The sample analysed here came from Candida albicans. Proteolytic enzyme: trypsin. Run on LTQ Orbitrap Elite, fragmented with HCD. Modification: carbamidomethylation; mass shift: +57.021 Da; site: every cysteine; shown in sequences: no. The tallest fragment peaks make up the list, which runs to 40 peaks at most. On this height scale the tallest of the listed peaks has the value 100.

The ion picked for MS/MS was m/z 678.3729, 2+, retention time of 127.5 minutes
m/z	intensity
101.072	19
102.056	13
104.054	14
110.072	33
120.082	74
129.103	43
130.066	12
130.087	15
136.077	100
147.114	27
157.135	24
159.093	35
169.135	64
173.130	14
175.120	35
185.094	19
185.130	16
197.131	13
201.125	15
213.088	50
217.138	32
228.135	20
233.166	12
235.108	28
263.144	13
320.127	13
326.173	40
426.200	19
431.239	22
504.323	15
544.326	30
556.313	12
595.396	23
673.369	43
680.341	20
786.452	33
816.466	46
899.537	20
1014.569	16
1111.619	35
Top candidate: LMPDLLEIAANR
How sure: 0.99
Elemental formula: C59H102N16O18S
Calculated monoisotopic mass: 1354.7279 Da
Matched intensity: 31%
Bonds covered: 8 of 11
Protein match: Karyopherin (MSN5, A0A1D8PLT4)
Location: 448-459
Organism: Candida albicans
Precursor neutral mass: 1354.731 Da
Assignments:
175.120	y1
431.239	y4
544.326	y5
673.369	y6
786.452	y7
899.537	y8
1014.569	y9
1111.619	y10
556.313	y10++
217.138	a2
326.173	internal PDL
102.056	immonium E
104.054	immonium M